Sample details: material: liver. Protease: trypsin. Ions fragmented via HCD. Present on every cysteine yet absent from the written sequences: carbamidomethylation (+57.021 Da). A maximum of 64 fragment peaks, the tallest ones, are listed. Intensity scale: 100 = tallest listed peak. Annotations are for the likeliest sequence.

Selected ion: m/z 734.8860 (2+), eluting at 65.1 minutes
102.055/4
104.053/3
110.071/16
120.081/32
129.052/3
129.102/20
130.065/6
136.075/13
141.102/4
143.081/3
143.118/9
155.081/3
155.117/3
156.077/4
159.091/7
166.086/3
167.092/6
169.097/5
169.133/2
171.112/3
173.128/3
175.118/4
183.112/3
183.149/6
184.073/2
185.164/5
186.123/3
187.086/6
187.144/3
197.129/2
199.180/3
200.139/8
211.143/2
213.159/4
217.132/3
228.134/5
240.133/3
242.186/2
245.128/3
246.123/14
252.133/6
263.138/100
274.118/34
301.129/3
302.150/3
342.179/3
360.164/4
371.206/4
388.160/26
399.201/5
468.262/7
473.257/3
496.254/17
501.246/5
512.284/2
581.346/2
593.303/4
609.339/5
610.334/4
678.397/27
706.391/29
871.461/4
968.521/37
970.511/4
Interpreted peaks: 120.081 (immonium F) | 155.081 (internal PG) | 159.091 (immonium W) | 166.086 (y1) | 183.149 (internal LP-CO) | 200.139 (internal NL-CO) | 211.143 (internal LP) | 228.134 (internal NL) | 245.128 (y2-H2O) | 246.123 (a2) | 252.133 (internal PPG) | 263.138 (y2) | 274.118 (b2) | 301.129 (internal WN) | 302.150 (internal GPF) | 342.179 (internal PFP) | 360.164 (a3) | 388.160 (b3) | 399.201 (internal PGPF) | 496.254 (internal PPGPF) | 501.246 (b4) | 593.303 (internal PPGPFP) | 609.339 (internal PGPFPI) | 871.461 (y8) | 968.521 (y9)
Peptide matches:
* SWNLPPGPFPIPF (99%)
Modified residues: none; Molecular formula: C75H101N15O16; Calculated monoisotopic mass: 1467.7551 Da; Cleavages seen: 6 of 12; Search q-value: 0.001; Observed mass: 1467.757 Da; Specificity: one end was not made by the enzyme; Order taken from the database: S1-W2, P6-I11